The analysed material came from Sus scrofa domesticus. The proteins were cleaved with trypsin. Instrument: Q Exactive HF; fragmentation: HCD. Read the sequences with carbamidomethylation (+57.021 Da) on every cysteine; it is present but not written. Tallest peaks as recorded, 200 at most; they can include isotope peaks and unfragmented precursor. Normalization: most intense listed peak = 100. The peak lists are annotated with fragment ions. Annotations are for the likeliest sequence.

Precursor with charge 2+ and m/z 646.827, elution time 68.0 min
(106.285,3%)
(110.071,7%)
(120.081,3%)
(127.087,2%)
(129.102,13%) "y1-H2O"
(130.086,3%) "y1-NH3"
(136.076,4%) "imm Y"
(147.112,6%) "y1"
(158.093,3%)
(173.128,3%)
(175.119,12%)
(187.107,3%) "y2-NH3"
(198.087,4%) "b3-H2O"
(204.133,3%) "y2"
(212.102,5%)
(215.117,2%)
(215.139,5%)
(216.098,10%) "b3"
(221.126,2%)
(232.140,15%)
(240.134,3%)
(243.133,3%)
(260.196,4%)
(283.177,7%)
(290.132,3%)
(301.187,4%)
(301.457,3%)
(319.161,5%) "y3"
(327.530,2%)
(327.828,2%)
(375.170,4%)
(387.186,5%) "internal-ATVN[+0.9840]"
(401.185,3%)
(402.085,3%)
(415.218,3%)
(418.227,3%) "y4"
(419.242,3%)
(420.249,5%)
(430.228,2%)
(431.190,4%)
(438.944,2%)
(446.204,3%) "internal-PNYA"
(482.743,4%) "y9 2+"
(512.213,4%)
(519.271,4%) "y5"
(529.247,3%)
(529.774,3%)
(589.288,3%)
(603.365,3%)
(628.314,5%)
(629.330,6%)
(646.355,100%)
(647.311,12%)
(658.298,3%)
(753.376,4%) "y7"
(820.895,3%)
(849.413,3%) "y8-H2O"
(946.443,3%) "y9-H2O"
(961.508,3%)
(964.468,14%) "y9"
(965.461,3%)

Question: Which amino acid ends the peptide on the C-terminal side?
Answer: The residue is lysine (K).

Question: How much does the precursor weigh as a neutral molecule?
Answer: The expression (m/z − 1.00728) × 2 evaluates to 1291.639 Da.

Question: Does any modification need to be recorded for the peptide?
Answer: Yes, the following: deamidation on N11.

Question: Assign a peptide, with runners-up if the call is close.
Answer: AGSLPNYATVN[+0.9840]GK
Estimated confidence: firm
Other possibilities: -